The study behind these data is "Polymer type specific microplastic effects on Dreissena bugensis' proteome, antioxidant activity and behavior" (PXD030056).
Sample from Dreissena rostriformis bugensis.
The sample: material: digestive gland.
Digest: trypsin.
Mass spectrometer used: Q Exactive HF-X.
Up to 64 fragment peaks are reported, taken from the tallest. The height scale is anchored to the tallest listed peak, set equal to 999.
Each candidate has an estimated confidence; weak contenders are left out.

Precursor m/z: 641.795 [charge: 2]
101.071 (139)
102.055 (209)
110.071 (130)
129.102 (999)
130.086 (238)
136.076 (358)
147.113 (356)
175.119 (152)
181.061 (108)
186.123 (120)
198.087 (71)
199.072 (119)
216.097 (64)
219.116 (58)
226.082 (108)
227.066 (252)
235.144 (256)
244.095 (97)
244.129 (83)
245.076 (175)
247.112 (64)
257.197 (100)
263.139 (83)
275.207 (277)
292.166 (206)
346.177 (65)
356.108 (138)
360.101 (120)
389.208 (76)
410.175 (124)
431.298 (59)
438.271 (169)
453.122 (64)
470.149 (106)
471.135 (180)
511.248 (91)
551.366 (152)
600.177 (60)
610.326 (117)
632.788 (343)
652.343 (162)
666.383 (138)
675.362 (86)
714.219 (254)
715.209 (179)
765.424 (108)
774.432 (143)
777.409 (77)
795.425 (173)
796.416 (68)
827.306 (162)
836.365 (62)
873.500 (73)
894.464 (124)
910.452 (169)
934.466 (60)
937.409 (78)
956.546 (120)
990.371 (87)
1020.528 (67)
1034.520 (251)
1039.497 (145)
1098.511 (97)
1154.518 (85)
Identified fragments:
y1: 147.113
y2: 275.207
y3: 438.271
y5: 666.383
y6: 795.425
y7: 910.452
y8: 1039.497
y9: 1154.518
b2: 244.095
y1-H2O: 129.102
y1-NH3: 130.086
y2-H2O: 257.197
y6-H2O: 777.409
y6-H2O^2: 389.208
y8-H2O^2: 511.248
b2-H2O: 226.082
b2-NH3: 227.066
b3-NH3: 356.108
b4-H2O: 470.149
b4-NH3: 471.135
b5-NH3: 600.177
b6-H2O: 714.219
b6-NH3: 715.209
b7-H2O: 827.306
b8-H2O: 990.371
a1: 101.071
a2: 216.097
prec-H2O^2: 632.788
DE internal: 245.076
YK internal: 292.166
DED internal: 360.101
immonium E: 102.055
immonium Y: 136.076
ID: QDEDEDLYKK [0.99]
Mods: none
Molecular formula: C54H83N13O23
Share of listed intensity explained: 66%
From protein: Large ribosomal subunit protein uL18 (DPMN_151457, A0A9D4J6Z2)
Protein positions: 212-221
Stretches of unproven order: D6-L7